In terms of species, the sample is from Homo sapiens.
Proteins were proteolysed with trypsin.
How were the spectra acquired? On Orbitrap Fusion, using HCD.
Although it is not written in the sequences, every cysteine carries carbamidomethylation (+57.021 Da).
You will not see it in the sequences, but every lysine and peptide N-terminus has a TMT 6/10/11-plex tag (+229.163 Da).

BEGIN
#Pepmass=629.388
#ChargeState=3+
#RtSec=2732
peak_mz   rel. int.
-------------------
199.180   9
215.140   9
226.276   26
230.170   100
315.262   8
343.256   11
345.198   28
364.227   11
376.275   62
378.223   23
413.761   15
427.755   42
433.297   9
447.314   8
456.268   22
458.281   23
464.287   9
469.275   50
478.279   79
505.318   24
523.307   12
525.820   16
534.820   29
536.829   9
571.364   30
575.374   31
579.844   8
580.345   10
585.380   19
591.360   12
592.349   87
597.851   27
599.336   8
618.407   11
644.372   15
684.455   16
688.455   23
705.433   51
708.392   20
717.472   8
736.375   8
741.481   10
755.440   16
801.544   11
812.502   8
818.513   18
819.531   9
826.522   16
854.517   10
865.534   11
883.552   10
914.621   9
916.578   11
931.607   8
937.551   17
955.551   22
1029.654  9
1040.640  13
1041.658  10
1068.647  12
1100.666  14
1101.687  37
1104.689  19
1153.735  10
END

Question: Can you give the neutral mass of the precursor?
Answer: The value is 1885.142 Da, the product of (m/z − 1.00728) and 3.

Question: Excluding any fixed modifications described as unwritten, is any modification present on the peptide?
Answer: Nope.

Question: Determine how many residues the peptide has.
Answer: Its length is 14 residues.

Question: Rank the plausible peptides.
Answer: RGGSPAVTLLISEK - near certain, 99%

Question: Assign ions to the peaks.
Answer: internal TL (215.140); whole tag (230.170); y1 (376.275); b6++ (378.223); b7++ (427.755); b8-H2O++ (469.275); b8++ (478.279); y2 (505.318); b9-H2O++ (525.820); b9++ (534.820); b10++ (591.360); y3 (592.349); y4 (705.433); b6 (755.440); y5 (818.513); y6 (931.607); b8 (955.551)

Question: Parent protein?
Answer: Cyclic GMP-AMP synthase (CGAS, Q8N884), residues 302 to 315.

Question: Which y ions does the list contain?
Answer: y1, y2, y3, y4, y5 and y6.

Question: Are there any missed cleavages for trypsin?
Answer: 1 found, after R1.

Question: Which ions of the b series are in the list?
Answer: b6, b7, b8, b9 and b10.